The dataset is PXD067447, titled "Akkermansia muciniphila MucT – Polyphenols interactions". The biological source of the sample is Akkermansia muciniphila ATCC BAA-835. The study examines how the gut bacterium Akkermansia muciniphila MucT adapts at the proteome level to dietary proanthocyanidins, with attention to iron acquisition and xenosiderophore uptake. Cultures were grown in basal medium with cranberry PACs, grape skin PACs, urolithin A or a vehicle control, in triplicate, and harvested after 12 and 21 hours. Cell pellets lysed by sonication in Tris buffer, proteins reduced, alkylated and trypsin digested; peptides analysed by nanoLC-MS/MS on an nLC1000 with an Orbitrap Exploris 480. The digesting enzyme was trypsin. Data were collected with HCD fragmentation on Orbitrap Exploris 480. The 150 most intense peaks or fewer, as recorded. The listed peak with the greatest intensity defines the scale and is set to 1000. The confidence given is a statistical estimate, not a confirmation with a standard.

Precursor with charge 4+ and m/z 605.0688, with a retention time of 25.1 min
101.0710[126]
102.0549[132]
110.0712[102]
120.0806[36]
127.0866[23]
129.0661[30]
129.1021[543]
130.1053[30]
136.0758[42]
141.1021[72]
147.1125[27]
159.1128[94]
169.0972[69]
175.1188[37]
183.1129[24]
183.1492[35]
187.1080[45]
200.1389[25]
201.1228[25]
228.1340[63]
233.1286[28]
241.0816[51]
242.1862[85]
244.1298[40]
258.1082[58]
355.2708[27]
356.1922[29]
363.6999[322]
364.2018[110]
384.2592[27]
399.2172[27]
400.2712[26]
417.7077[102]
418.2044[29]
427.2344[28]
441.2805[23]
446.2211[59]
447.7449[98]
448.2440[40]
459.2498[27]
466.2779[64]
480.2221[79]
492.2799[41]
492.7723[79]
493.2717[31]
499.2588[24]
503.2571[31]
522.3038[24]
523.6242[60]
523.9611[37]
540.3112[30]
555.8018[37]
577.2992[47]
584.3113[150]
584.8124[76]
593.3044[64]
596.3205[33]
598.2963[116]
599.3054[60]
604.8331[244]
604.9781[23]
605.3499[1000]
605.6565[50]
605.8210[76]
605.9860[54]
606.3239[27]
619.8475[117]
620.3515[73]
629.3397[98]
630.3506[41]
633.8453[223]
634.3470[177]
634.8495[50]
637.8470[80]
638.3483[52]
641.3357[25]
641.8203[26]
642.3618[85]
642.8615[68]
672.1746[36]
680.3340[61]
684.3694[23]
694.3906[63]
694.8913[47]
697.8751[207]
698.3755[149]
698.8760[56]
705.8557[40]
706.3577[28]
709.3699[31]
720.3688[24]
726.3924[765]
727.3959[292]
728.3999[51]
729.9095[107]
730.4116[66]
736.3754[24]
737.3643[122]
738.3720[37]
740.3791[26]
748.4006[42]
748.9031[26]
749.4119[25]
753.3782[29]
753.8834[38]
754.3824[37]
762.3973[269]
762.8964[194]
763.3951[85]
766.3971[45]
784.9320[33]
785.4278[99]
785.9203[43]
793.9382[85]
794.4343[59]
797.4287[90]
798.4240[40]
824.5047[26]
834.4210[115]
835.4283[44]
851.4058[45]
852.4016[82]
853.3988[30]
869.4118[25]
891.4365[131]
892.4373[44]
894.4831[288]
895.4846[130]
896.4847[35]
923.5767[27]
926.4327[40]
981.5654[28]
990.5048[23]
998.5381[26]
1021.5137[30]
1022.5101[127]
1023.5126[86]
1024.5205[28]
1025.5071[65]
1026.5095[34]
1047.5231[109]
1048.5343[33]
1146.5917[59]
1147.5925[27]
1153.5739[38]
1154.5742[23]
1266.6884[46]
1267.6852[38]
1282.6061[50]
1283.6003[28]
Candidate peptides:
1) LKLENVHFEGVQEPAPYYRK 0.99
Mods: none
Precursor error: -3.2 ppm
Explained intensity: 49%
Protein match: Glycosyl transferase group 1 (Amuc_2082, B2UPC0)
Order not fixed by the main ion series: L1-K2, E4-E9, Y18-R19
Peak assignments:
m/z 101.0710: imm. Q
m/z 102.0549: imm. E
m/z 110.0712: imm. H
m/z 120.0806: imm. F
m/z 129.1021: y1-H2O+
m/z 130.1053: y1-H2O+ iso1
m/z 136.0758: imm. Y
m/z 141.1021: PA-CO internal
m/z 147.1125: y1+
m/z 169.0972: PA internal
m/z 200.1389: VQ-CO internal
m/z 228.1340: VQ internal
m/z 242.1862: b2+
m/z 258.1082: QE internal
m/z 355.2708: b3+
m/z 363.6999: y5++
m/z 364.2018: y5++ iso1
m/z 399.2172: y6++
m/z 447.7449: y7++
m/z 448.2440: y7++ iso1
m/z 466.2779: y3+
m/z 480.2221: ENVH internal
m/z 503.2571: y8-H2O++
m/z 555.8018: b9++
m/z 584.3113: b10++
m/z 584.8124: b10++ iso1
m/z 629.3397: y4+
m/z 633.8453: b11++
m/z 634.3470: b11++ iso1
m/z 634.8495: b11++ iso2
m/z 697.8751: b12++
m/z 698.3755: b12++ iso1
m/z 698.8760: b12++ iso2
m/z 709.3699: y5-NH3+
m/z 726.3924: y5+
m/z 727.3959: y5+ iso1
m/z 728.3999: y5+ iso2
m/z 753.8834: b13-NH3++
m/z 754.3824: b13-NH3++ iso1
m/z 762.3973: b13++
m/z 762.8964: b13++ iso1
m/z 763.3951: b13++ iso2
m/z 797.4287: y6+
m/z 894.4831: y7+
m/z 895.4846: y7+ iso1
m/z 896.4847: y7+ iso2
m/z 1266.6884: b11+
m/z 1267.6852: b11+ iso1